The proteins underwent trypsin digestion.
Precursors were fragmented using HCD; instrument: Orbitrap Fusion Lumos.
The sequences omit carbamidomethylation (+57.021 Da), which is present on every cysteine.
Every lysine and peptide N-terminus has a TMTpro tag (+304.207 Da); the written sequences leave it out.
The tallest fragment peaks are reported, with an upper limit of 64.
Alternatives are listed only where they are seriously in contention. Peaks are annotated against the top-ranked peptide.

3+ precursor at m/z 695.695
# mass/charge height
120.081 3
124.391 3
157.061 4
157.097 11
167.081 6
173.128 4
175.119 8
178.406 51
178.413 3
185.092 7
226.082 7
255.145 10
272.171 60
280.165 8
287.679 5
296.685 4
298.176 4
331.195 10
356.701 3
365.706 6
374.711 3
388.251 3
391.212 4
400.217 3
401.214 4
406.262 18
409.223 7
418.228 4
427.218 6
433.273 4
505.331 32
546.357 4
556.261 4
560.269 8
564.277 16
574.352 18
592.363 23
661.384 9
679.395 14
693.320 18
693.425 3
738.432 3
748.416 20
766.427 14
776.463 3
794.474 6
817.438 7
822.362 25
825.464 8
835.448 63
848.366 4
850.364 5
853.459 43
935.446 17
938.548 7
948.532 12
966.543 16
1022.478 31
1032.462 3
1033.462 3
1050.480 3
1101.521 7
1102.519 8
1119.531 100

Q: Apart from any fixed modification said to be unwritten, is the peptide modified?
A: None.

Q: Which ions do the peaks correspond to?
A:
| m/z | ion |
|---|---|
| 157.097 | internal PS-CO |
| 167.081 | internal PS-H2O |
| 175.119 | y1 |
| 185.092 | internal PS |
| 255.145 | y2-NH3 |
| 272.171 | y2 |
| 280.165 | internal SLP-H2O |
| 298.176 | internal SLP |
| 401.214 | y3 |
| 406.262 | b1 |
| 427.218 | internal PSLE |
| 505.331 | b2 |
| 556.261 | internal PSLEE |
| 560.269 | y9 2+ |
| 564.277 | y4 |
| 574.352 | b3-H2O |
| 592.363 | b3 |
| 661.384 | b4-H2O |
| 679.395 | b4 |
| 693.320 | y5 |
| 738.432 | a5 |
| 748.416 | b5-H2O |
| 766.427 | b5 |
| 822.362 | y6 |
| 825.464 | a6 |
| 835.448 | b6-H2O |
| 853.459 | b6 |
| 935.446 | y7 |
| 938.548 | a7 |
| 948.532 | b7-H2O |
| 966.543 | b7 |
| 1022.478 | y8 |
| 1101.521 | y9-H2O |
| 1102.519 | y9-H2O iso1 |
| 1119.531 | y9 |

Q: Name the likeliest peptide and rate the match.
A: TVSSSSLPSLEEYEPR - 99%
Likely co-fragmented peptide: QLFTLQTVNSNGTSDR/3 at m/z 695.70, with b2 546.357, b3 693.425, b4 794.474, y8 850.364, y10 1050.480